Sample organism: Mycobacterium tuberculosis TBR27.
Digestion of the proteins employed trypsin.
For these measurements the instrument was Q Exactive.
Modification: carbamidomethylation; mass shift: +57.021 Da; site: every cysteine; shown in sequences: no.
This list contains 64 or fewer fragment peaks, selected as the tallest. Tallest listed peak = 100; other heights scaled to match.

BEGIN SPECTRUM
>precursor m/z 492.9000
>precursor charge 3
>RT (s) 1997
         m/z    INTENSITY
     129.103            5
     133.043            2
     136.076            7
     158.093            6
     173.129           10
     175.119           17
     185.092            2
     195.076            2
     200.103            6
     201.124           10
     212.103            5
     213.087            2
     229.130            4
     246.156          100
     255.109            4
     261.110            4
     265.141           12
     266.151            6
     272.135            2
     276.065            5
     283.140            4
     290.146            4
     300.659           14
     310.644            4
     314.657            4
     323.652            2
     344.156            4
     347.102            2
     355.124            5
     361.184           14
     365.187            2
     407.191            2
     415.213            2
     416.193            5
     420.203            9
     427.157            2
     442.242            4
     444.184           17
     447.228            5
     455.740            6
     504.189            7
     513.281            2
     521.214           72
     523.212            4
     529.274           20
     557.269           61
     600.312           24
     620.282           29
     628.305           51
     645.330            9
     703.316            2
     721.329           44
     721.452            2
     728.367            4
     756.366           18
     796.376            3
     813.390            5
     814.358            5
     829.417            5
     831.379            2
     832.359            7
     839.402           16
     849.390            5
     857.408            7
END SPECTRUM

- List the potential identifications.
  DRDGLAQTVCDAR, confident, 99%

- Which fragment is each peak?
  133.043	immonium C(cam)
158.093	y1-NH3
173.129	internal TV-CO
175.119	y1
200.103	internal AQ
201.124	internal TV
229.130	y2-NH3
246.156	y2
255.109	b2-NH3
261.110	y4++
272.135	b2
276.065	internal CD
310.644	y5++
314.657	b6++
344.156	y3-NH3
347.102	internal CDA
361.184	y3
416.193	y7-H2O++
420.203	b8-H2O++
427.157	b4-NH3
442.242	internal RDGL
444.184	b4
504.189	y4-NH3
521.214	y4
529.274	a5
557.269	b5
600.312	a6
620.282	y5
628.305	b6
703.316	y6-H2O
721.329	y6
728.367	a7
756.366	b7
829.417	a8
831.379	y7-H2O
832.359	y7-NH3
839.402	b8-H2O
849.390	y7
857.408	b8

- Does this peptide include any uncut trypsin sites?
  Yes, 1: after R2.